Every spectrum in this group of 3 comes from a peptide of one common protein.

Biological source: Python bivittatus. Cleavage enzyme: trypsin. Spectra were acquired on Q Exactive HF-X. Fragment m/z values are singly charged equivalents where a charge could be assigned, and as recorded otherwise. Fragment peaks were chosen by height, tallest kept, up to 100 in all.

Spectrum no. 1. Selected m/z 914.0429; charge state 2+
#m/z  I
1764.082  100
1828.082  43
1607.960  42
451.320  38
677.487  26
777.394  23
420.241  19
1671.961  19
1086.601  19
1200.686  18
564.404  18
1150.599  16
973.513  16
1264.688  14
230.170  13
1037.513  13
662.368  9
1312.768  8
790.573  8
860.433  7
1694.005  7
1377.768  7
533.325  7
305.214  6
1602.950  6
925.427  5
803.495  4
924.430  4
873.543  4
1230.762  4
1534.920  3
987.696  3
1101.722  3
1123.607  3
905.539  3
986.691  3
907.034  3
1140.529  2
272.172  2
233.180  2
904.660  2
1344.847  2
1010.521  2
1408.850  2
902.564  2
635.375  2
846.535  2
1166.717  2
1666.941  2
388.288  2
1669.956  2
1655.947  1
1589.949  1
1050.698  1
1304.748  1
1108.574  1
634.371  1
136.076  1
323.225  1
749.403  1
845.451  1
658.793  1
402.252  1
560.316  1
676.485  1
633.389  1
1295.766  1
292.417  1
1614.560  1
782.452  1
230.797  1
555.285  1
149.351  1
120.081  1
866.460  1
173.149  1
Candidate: [TMTpro]-DLEDM[Oxidation]LILIK[TMTpro], probability 0.99
Peak annotations: y1 = 451.320, y3 = 677.487, b4 = 777.394, b1 = 420.241, b7-CH4SO = 1086.601, y2 = 564.404, b7 = 1150.599, b6-CH4SO = 973.513, b6 = 1037.513, b3 = 662.368, b9-CH4SO = 1312.768, y4 = 790.573, b5-CH4SO = 860.433, b2 = 533.325, cleaved tag = 305.214, b5 = 924.430, y8-CH4SO = 1230.762, y6-CH4SO iso1 = 987.696, y7-CH4SO = 1101.722, y6-CH4SO = 986.691, y6 = 1050.698, a3 = 634.371, a4 = 749.403

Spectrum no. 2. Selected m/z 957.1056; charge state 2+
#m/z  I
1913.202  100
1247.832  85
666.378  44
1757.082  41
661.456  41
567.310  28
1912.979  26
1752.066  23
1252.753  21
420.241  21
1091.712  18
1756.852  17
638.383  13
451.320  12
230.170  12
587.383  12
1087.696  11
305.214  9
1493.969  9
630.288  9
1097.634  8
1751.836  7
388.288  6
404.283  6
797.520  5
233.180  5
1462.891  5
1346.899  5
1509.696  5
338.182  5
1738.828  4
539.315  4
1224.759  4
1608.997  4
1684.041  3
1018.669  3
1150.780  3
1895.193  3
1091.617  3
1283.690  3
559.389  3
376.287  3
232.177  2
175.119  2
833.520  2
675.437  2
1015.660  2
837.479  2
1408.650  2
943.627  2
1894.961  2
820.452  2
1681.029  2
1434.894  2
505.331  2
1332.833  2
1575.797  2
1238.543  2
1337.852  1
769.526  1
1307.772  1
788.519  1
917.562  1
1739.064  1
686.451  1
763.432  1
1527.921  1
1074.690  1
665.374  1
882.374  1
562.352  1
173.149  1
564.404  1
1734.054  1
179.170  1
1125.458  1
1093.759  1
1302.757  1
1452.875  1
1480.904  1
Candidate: [TMTpro]-DFVPGK[TMTpro]PLK[TMTpro], probability 0.99
Peak annotations: precursor = 1913.202, y6 = 1247.832, b3 = 666.378, y3 = 661.456, b2 = 567.310, b6 = 1252.753, b1 = 420.241, a3 = 638.383, y1 = 451.320, internal PGK[TMTpro] = 587.383, cleaved tag = 305.214, y8 = 1493.969, internal PGK[TMTpro]PL = 797.520, b8 = 1462.891, y7 = 1346.899, a2 = 539.315, a6 = 1224.759, y5 = 1150.780, b5 = 820.452, a8 = 1434.894, internal VPGK[TMTpro] = 686.451, b4 = 763.432, y2 = 564.404, y4 = 1093.759

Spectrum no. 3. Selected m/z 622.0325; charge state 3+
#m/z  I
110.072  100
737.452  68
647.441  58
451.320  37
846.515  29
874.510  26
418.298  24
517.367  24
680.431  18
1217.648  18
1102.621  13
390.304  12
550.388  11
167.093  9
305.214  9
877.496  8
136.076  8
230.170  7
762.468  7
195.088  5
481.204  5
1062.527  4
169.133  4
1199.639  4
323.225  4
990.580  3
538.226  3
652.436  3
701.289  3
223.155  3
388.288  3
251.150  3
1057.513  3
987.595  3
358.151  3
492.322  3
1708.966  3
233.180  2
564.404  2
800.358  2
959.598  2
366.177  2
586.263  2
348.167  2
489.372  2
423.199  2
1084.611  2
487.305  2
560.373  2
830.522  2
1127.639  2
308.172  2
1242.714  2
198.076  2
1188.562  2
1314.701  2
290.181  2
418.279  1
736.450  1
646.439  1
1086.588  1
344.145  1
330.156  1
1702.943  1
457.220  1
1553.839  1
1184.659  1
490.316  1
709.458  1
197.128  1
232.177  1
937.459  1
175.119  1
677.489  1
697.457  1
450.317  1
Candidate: [TMTpro]-IVYGHLDDPVK[TMTpro], probability 0.99
Peak annotations: H immonium = 110.072, b4 = 737.452, y3 = 647.441, y1 = 451.320, a5 = 846.515, b5 = 874.510, b1 = 418.298, b2 = 517.367, b3 = 680.431, b8 = 1217.648, b7 = 1102.621, a1 = 390.304, y2 = 550.388, internal GH-CO = 167.093, cleaved tag = 305.214, y5 = 877.496, Y immonium = 136.076, y4 = 762.468, internal GH = 195.088, internal HLDD = 481.204, internal PV-CO = 169.133, b8-H2O = 1199.639, y6 = 990.580, a3 = 652.436, internal HL-CO = 223.155, internal HL = 251.150, b6 = 987.595, internal YGH = 358.151, a6 = 959.598, internal HLD = 366.177, a2 = 489.372, internal GHLD = 423.199, b7-H2O = 1084.611, y7 = 1127.639, internal GHL = 308.172, b9 = 1314.701, internal LDD = 344.145, internal VYGH = 457.220, y8 = 1184.659, a4 = 709.458, internal PV = 197.128

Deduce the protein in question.
Aconitate hydratase, mitochondrial (ACO2, A0A9F2KV47).

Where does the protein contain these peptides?
IVYGHLDDPVK (71-81), DLEDMLILIK (580-589), DFVPGKPLK (733-741).

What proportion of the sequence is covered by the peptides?
Covered: 30 of 783 residues = 4%.